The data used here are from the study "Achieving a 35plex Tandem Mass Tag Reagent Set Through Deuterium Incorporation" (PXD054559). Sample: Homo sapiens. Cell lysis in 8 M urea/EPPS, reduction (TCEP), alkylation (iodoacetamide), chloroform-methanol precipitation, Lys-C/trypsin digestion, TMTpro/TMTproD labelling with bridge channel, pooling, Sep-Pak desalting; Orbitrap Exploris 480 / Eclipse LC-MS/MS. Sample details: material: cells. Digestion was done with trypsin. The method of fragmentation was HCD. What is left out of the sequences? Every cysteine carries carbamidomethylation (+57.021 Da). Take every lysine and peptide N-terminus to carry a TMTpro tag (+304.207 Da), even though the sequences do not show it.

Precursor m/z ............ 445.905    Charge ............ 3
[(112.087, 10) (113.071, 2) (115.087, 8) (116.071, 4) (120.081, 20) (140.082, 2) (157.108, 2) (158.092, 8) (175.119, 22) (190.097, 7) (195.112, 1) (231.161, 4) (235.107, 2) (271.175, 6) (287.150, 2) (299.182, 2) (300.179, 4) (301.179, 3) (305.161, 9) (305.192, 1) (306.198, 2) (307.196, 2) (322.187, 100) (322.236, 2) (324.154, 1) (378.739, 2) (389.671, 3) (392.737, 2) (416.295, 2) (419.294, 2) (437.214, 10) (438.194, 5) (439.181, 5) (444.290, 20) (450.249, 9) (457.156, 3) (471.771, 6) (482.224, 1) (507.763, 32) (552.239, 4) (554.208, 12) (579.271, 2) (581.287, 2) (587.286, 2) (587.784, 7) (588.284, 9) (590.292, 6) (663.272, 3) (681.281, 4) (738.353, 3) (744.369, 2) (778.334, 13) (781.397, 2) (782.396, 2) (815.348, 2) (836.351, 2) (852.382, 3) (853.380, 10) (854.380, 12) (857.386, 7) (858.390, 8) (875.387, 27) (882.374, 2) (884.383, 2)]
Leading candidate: RPPEDDFR - secure
Formula: C52[13C]7H91N15[15N]2O18 | Monoisotopic mass: 1334.6904 Da | Explained intensity: 70% | Bonds covered: 7 of 7 | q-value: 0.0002 | Organism: Homo sapiens
Ion assignments:
175.119,y1
322.187,y2
437.214,y3
552.239,y4
681.281,y5
778.334,y6
389.671,y6 2+
875.387,y7
438.194,y7 2+
231.161,b1 2+
392.737,b4 2+
450.249,b5 2+
507.763,b6 2+
157.108,y1-H2O
158.092,y1-NH3
305.161,y2-NH3
663.272,y5-H2O
857.386,y7-H2O
271.175,b2-NH3 2+
195.112,internal PP
324.154,internal PPE
439.181,internal PPED
457.156,internal PEDD
554.208,internal PPEDD
112.087,imm. R-NH3
120.081,imm. F
858.390,y7-H2O isotope